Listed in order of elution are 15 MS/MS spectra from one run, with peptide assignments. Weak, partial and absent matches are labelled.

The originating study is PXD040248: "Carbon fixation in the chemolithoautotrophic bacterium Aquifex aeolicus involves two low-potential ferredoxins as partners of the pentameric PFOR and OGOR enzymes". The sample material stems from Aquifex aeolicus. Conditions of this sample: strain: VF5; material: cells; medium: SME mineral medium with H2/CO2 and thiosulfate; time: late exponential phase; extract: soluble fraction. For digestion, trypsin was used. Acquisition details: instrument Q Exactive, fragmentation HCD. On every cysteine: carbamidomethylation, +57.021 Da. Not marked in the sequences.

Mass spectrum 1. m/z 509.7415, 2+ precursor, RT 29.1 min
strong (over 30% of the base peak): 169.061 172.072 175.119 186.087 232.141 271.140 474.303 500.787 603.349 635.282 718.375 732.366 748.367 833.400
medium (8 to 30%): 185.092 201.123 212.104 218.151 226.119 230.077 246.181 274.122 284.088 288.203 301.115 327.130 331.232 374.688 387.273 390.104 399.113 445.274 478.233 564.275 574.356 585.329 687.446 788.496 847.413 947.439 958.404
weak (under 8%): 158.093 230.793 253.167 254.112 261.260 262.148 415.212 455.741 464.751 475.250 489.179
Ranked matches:
1) ANDDESVIR, probability 99%
Molecular formula: C40H67N13O18 | Explained intensity: 42% | Source protein: ornithine decarboxylase (speC, O66940) | Location: 71-79
Matched peaks: 158.093 [a2], 169.061 [b2-NH3], 175.119 [y1], 186.087 [b2], 230.077 [internal-ND], 284.088 [b3-NH3], 288.203 [y2], 301.115 [b3], 387.273 [y3], 399.113 [b4-NH3], 474.303 [y4], 585.329 [y5-H2O], 603.349 [y5], 718.375 [y6], 833.400 [y7], 947.439 [y8]

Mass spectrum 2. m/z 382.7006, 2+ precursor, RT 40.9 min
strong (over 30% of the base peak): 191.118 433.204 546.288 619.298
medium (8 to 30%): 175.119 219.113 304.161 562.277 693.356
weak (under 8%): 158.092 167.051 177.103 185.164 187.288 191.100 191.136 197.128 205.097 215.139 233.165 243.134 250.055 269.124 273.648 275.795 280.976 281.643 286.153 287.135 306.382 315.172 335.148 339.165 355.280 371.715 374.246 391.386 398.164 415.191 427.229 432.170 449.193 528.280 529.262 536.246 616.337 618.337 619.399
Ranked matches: unidentified

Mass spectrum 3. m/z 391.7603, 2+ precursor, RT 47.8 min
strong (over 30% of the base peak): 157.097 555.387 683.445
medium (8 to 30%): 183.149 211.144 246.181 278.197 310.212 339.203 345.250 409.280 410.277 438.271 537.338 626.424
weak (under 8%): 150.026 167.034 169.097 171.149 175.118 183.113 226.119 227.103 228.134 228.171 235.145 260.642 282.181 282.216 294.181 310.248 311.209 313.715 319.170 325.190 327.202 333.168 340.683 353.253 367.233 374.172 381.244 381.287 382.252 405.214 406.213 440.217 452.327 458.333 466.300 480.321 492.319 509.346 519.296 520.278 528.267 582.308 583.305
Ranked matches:
1) VGAPIVVK, probability 99%
Molecular formula: C37H67N9O9 | Explained intensity: 83% | Source protein: Phosphoribosylamine--glycine ligase (purD, O66949) | Location: 136-143
Matched peaks: 157.097 [b2], 169.097 [internal-AP], 183.149 [internal-PI-CO], 211.144 [internal-PI], 226.119 [internal-GAP], 228.134 [b3], 228.171 [y2-H2O], 246.181 [y2], 278.197 [y5^2], 282.181 [internal-API], 310.212 [internal-PIV], 313.715 [y6^2], 325.190 [b4], 339.203 [internal-GAPI], 345.250 [y3], 409.280 [internal-PIVV], 410.277 [a5], 438.271 [b5], 458.333 [y4], 509.346 [a6], 537.338 [b6], 555.387 [y5], 626.424 [y6], 683.445 [y7]

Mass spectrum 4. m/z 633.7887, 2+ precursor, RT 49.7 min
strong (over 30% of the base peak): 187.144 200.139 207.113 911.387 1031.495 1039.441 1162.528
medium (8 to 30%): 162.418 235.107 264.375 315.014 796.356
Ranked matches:
1) NIQDSGDNFTR, probability 90%
Molecular formula: C51H79N17O21 | Explained intensity: 46% | Source protein: Bifunctional chorismate mutase/prephenate dehydratase (pheA, O67085) | Location: 251-261
Matched peaks: 200.139 [a2], 796.356 [y7], 911.387 [y8], 1039.441 [y9]

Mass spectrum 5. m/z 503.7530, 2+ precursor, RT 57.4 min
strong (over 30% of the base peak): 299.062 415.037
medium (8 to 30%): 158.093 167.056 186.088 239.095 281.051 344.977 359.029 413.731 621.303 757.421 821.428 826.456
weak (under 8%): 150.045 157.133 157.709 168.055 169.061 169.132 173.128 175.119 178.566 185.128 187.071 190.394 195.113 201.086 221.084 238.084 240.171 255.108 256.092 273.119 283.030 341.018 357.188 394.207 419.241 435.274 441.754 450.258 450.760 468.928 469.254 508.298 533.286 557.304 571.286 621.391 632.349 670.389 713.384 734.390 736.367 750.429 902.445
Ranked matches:
1) NASLGEM[Oxidation]IR, probability 99%
Molecular formula: C40H71N13O15S | Explained intensity: 23% | Source protein: Phosphoenolpyruvate synthase (ppsA, O67899) | Location: 28-36
Matched peaks: 158.093 [a2], 169.061 [b2-NH3], 175.119 [y1], 186.088 [b2], 255.108 [b3-H2O], 256.092 [b3-NH3], 273.119 [b3], 557.304 [y5-CH4SO], 621.303 [y5], 670.389 [y6-CH4SO], 734.390 [y6], 757.421 [y7-CH4SO], 821.428 [y7]

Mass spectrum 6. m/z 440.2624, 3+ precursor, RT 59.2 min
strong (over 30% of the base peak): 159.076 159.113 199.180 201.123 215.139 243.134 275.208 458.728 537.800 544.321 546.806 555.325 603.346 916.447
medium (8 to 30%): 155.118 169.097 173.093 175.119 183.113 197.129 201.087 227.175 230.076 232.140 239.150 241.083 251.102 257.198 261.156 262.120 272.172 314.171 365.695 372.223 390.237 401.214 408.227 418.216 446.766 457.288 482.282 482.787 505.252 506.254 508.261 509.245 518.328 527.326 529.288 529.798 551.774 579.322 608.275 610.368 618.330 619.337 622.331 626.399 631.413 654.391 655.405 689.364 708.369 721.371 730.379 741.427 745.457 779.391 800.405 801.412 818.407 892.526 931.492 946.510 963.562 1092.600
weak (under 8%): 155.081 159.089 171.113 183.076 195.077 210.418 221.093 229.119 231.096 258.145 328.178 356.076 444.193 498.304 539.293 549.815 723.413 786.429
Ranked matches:
1) ILEAFNIKDKK, probability 99%
Molecular formula: C61H103N15O17 | Explained intensity: 32% | Source protein: Polyribonucleotide nucleotidyltransferase (pnp, O66593) | Location: 254-264
Matched peaks: 199.180 [a2], 227.175 [b2], 257.198 [y2-H2O], 275.208 [y2], 314.171 [internal-LEA], 372.223 [y3-H2O], 390.237 [y3], 446.766 [y7^2], 482.282 [y8^2], 482.787 [y8^2+i], 518.328 [y4], 537.800 [y9-H2O^2], 546.806 [y9^2], 603.346 [y10^2], 631.413 [y5], 745.457 [y6], 892.526 [y7], 963.562 [y8], 1092.600 [y9]

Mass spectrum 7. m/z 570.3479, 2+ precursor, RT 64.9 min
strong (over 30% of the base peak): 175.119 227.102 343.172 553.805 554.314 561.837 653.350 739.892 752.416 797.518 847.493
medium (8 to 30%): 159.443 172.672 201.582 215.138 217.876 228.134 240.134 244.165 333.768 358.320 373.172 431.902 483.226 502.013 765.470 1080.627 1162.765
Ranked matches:
1) RGEPVLILSR, probability 90%
Molecular formula: C50H90N16O14 | Explained intensity: 31% | Source protein: Transcription termination/antitermination protein NusA (nusA, O66618) | Location: 167-176
Matched peaks: 175.119 [y1], 343.172 [b3], 561.837 [parent-NH3^2], 765.470 [b7], 797.518 [y7]

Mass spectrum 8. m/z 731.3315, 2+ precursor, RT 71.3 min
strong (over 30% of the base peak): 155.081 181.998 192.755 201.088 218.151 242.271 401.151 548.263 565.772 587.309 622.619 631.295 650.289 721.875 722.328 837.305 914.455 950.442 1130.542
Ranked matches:
1) EAMSEEFKEYAK, probability 90%
Molecular formula: C64H96N14O23S | Explained intensity: 44% | Source protein: Serine hydroxymethyltransferase (glyA, O66776) | Location: 272-283
Matched peaks: 201.088 [b2], 218.151 [y2], 401.151 [b4-H2O], 565.772 [y9^2], 631.295 [y10^2], 722.328 [parent-H2O^2], 1130.542 [y9]

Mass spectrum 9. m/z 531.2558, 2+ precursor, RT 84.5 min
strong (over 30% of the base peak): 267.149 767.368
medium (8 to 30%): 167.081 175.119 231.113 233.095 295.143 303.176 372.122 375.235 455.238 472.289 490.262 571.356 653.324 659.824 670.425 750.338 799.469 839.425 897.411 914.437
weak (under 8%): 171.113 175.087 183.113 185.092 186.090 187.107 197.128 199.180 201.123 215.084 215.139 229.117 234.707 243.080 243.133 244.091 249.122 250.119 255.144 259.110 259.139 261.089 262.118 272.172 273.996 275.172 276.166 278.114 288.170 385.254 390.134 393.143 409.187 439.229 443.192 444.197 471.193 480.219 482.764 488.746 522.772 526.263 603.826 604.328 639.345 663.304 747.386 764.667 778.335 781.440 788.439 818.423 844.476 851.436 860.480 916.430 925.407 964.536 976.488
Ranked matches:
1) FFNYDVTR, probability 99%
Molecular formula: C50H68N12O14 | Explained intensity: 50% | Source protein: Arginine--tRNA ligase (argS, O67068) | Location: 147-154
Matched peaks: 175.119 [y1], 183.113 [internal-VT-H2O], 201.123 [internal-VT], 250.119 [internal-NY-CO], 259.139 [y2-NH3], 262.118 [internal-FN], 267.149 [a2], 276.166 [y2], 278.114 [internal-NY], 295.143 [b2], 375.235 [y3], 393.143 [internal-NYD], 409.187 [b3], 490.262 [y4], 653.324 [y5], 750.338 [y6-NH3], 767.368 [y6], 897.411 [y7-NH3], 914.437 [y7]
Another precursor seems to contribute: EFGGEVHAEISYTR (3+), giving 439.229 [y3], 526.263 [y4], 639.345 [y5], 839.425 [y7], 976.488 [y8]

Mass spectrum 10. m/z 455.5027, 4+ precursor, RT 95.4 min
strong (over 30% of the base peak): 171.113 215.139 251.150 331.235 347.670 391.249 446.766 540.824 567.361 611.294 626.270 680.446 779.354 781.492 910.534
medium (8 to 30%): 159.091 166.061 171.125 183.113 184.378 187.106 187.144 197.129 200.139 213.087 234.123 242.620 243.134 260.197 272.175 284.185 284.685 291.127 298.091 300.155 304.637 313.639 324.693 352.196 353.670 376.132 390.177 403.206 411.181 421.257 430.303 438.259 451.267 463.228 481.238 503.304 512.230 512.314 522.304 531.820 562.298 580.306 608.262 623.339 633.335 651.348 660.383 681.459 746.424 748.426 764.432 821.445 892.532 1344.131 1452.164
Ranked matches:
1) IHCTNLGLETLHVAIK, probability 99%
Molecular formula: C80H135N23O23S | Explained intensity: 66% | Source protein: Iron-sulfur cluster assembly scaffold protein IscU (iscU, O67045) | Location: 105-120
Matched peaks: 171.113 [internal-LG], 187.144 [internal-TL-CO], 197.129 [internal-TL-H2O], 215.139 [internal-TL], 243.134 [internal-LE], 251.150 [b2], 260.197 [y2], 284.185 [y5^2], 300.155 [internal-GLE], 304.637 [b5-H2O^2], 313.639 [b5^2], 331.235 [y3], 352.196 [internal-TLH], 390.177 [b7-NH3^2], 391.249 [y7^2], 411.181 [b3], 421.257 [internal-LHVA], 430.303 [y4], 446.766 [y8-H2O^2], 451.267 [internal-TLHV], 481.238 [internal-ETLH], 503.304 [y9-H2O^2], 512.230 [b4], 512.314 [y9^2], 531.820 [y10-H2O^2], 540.824 [y10^2], 567.361 [y5], 608.262 [b5-H2O], 626.270 [b5], 680.446 [y6], 779.354 [b7-NH3], 781.492 [y7], 892.532 [y8-H2O], 910.534 [y8]

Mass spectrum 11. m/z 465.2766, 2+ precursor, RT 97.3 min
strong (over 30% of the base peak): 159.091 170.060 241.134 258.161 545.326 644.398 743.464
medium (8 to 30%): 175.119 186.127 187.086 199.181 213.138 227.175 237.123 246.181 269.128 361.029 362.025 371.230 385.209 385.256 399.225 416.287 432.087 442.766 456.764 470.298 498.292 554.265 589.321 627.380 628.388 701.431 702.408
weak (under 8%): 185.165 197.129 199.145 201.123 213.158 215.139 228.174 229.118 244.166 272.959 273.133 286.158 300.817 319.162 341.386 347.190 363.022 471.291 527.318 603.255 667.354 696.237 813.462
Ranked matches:
1) WVVEGLVK, probability 99%
Molecular formula: C45H72N10O11 | Explained intensity: 48% | Source protein: 3-deoxy-manno-octulosonate cytidylyltransferase (kdsB, O66914) | Location: 32-39
Matched peaks: 159.091 [immonium W], 185.165 [internal-LV-CO], 199.145 [internal-VV], 201.123 [internal-VE-CO], 213.158 [internal-LV], 229.118 [internal-VE], 246.181 [y2], 258.161 [a2], 286.158 [b2], 385.209 [internal-VVEG], 399.225 [internal-VEGL], 416.287 [y4], 456.764 [parent-NH3^2], 527.318 [y5-H2O], 545.326 [y5], 644.398 [y6], 743.464 [y7]

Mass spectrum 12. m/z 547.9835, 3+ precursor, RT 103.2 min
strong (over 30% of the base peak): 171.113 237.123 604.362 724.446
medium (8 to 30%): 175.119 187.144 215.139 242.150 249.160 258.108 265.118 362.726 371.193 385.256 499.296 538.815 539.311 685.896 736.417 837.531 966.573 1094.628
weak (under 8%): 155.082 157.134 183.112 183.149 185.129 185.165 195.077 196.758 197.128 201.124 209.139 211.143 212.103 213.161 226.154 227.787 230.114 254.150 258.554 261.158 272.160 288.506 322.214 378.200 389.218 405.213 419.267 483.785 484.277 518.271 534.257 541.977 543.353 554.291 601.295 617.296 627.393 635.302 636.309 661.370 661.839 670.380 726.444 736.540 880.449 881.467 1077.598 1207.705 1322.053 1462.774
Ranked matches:
1) GITYIQEIPKNPLR, probability 99%
Molecular formula: C75H124N20O21 | Explained intensity: 79% | Source protein: 4Fe-4S Mo/W bis-MGD-type domain-containing protein (aq_116, O66518) | Location: 61-74
Matched peaks: 171.113 [b2], 175.119 [y1], 183.149 [internal-IP-CO], 187.144 [internal-IT-CO], 197.128 [internal-IT-H2O], 211.143 [internal-IP], 212.103 [internal-NP], 215.139 [internal-IT], 226.154 [internal-PK], 230.114 [internal-QE-CO], 237.123 [internal-TY-CO], 242.150 [internal-IQ], 254.150 [b3-H2O], 258.108 [internal-QE], 265.118 [internal-TY], 272.160 [b3], 362.726 [y6^2], 371.193 [internal-IQE], 378.200 [internal-ITY], 385.256 [y3], 405.213 [internal-YIQ], 419.267 [y7^2], 483.785 [y8^2], 484.277 [internal-IQEI], 499.296 [y4], 534.257 [internal-YIQE], 538.815 [y9-H2O^2], 539.311 [y9-NH3^2], 541.977 [parent-H2O^3], 604.362 [y10^2], 627.393 [y5], 685.896 [y11^2], 724.446 [y6], 736.417 [y12^2], 837.531 [y7], 966.573 [y8], 1077.598 [y9-NH3], 1094.628 [y9], 1207.705 [y10]

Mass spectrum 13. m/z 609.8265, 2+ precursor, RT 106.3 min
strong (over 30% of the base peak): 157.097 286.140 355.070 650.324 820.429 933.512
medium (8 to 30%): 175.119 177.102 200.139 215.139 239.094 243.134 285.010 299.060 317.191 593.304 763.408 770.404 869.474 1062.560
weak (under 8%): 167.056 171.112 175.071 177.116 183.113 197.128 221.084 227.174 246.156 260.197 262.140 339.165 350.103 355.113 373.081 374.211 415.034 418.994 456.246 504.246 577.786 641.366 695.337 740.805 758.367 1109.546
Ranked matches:
1) GVEIGLGFEAAR, probability 99%
Molecular formula: C54H87N15O17 | Explained intensity: 59% | Source protein: Chorismate synthase (aroC, O66493) | Location: 265-276
Matched peaks: 157.097 [b2], 171.112 [internal-IG], 175.119 [y1], 215.139 [internal-EI-CO], 243.134 [internal-EI], 246.156 [y2], 286.140 [b3], 317.191 [y3], 456.246 [b5], 593.304 [y5], 650.324 [y6], 763.408 [y7], 820.429 [y8], 933.512 [y9], 1062.560 [y10]

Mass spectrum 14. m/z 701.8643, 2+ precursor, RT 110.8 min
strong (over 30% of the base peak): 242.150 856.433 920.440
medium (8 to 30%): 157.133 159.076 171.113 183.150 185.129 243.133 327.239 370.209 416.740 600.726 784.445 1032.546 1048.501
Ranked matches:
1) AIGIQPDM[Oxidation]IICR, probability 90%
Molecular formula: C59H103N17O18S2 | Explained intensity: 67% | Source protein: CTP synthase (pyrG, O67353) | Location: 199-210
Matched peaks: 157.133 [a2], 171.113 [internal-IG], 185.129 [b2], 242.150 [b3], 856.433 [y7-CH4SO], 920.440 [y7], 1048.501 [y8]

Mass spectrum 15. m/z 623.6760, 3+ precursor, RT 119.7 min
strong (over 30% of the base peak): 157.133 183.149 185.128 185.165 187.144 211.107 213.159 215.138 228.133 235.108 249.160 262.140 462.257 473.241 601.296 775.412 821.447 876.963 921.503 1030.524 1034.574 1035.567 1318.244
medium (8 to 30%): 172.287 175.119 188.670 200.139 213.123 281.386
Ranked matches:
1) VQVQEHIFIDVVTVDK, probability 90%
Molecular formula: C85H137N21O26 | Explained intensity: 43% | Source protein: Phenylalanine--tRNA ligase beta subunit (pheT, O67620) | Location: 67-82
Matched peaks: 200.139 [a2], 211.107 [b2-NH3], 228.133 [b2], 262.140 [y2], 462.257 [y4], 775.412 [y7], 821.447 [y14^2], 876.963 [y15-NH3^2], 1035.567 [y9]